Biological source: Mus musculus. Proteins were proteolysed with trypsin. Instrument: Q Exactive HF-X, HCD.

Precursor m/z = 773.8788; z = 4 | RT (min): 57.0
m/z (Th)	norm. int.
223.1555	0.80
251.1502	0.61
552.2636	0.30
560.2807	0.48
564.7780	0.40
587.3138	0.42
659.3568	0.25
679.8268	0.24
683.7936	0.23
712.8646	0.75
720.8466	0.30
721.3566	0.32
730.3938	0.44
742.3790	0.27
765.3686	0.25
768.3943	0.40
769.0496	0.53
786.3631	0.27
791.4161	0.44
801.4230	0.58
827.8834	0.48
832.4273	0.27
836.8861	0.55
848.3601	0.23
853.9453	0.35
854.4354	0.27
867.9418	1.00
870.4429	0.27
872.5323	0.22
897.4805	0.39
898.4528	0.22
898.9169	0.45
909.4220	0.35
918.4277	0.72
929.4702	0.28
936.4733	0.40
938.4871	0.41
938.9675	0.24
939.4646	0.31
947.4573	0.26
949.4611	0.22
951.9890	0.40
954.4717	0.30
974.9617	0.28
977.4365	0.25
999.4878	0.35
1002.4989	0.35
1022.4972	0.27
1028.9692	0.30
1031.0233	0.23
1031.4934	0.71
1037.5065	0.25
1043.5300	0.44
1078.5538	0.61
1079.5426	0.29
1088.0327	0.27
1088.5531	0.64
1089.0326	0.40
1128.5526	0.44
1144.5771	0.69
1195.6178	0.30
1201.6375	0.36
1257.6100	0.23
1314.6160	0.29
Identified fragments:
560.2807 y4
564.7780 b9++
659.3568 y5
720.8466 b12++
730.3938 y6
786.3631 b13++
801.4230 y7
827.8834 b14-H2O++
836.8861 b14++
909.4220 b15-H2O++
918.4277 b15++
929.4702 y8
974.9617 b16++
1031.4934 y18-H2O++
1043.5300 y9
1088.0327 y19-H2O++
1128.5526 b9
1144.5771 y10
Peptide call: HYDRAKELDPTNMTYITNQAAVHFEK
Confidence: 0.90
Competing matches: none
Modified residues: none
Molecular formula: C136H206N38O43S
Matched intensity: 32%
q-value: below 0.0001
Protein match: Stress-induced-phosphoprotein 1 (Stip1, Q60864)
Residues: 247-272
Organism: Mus musculus
Measured neutral mass: 3091.486 Da
Stretches of unproven order: H1-D9, P10-N12, H23-K26